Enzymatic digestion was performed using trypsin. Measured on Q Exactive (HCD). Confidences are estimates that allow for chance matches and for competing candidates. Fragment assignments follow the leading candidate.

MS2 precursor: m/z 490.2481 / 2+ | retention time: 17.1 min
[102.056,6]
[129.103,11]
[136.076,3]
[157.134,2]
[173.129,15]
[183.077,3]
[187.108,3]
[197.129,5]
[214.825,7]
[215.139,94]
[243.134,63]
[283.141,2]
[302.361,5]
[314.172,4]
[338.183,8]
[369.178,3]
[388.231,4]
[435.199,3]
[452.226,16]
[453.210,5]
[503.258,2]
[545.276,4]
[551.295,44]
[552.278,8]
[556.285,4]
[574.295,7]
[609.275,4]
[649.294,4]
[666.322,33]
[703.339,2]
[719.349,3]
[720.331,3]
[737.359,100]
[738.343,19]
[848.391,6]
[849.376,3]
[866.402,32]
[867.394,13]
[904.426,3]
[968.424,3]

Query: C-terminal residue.
Tyrosine (Y).

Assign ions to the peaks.
imm E (102.06), imm Y (136.08), a2 (215.14), b2 (243.13), b3 (314.17), y2 (338.18), y3-17 (435.20), y3 (452.23), y4 (551.30), y5-17 (649.29), y5 (666.32), y6-18 (719.35), y6-17 (720.33), y6 (737.36), y7-18 (848.39), y7-17 (849.38), y7 (866.40)

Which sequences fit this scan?
* IEADVNRY, near certain, 99%

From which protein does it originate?
Major outer membrane protein (C3928_00135, A0A2S6F907), residues 155 to 162; number of other genes with the same peptide: 8.

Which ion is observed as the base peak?
Identity of m/z 737.359: y6 - the last 6 residues (ADVNRY), charge 1+.